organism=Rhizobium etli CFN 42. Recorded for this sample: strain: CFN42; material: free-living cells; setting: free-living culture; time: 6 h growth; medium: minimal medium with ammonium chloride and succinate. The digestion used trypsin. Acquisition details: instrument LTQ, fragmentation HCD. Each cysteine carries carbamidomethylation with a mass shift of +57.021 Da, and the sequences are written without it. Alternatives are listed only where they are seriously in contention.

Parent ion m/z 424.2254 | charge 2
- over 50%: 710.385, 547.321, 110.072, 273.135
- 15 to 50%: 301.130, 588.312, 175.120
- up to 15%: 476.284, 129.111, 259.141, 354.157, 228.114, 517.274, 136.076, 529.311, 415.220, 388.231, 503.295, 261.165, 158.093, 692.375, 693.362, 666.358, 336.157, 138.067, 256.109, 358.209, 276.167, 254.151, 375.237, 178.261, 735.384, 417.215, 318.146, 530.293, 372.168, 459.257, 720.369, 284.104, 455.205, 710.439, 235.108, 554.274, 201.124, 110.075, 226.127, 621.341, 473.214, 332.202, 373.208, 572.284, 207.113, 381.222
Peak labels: 175.120: y1 +R; 276.167: y2 +T; 375.237: y3 +V; 476.284: y4 +T; 547.321: y5 +A; 710.385: y6 +Y; 301.130: b2 +HY; 372.168: b3 +A; 473.214: b4 +T; 572.284: b5 +V; 158.093: y1-NH3; 259.141: y2-NH3; 358.209: y3-NH3; 459.257: y4-NH3; 529.311: y5-H2O; 530.293: y5-NH3; 692.375: y6-H2O; 693.362: y6-NH3; 354.157: b3-H2O; 455.205: b4-H2O; 554.274: b5-H2O; 273.135: a2; 415.220: precursor-H2O(2+); 201.124: internal TV; 207.113: internal YA-CO; 235.108: internal YA; 318.146: internal YAT-H2O; 336.157: internal YAT; 373.208: internal ATVT; 110.072: imm H; 136.076: imm Y
Call: HYATVTR
Estimated confidence: almost certain, 99%
Mods: none | Chemical formula: C37H58N12O11 | Monoisotopic mass: 846.4348 Da | Mass error: +1.7 ppm | Explained intensity: 84% | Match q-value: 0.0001 | Protein match: ferredoxin--NADP(+) reductase (fpr, Q2K8H4) | Residues: 190-196 | Observed mass: 846.436 Da | Residues the ladder does not order: none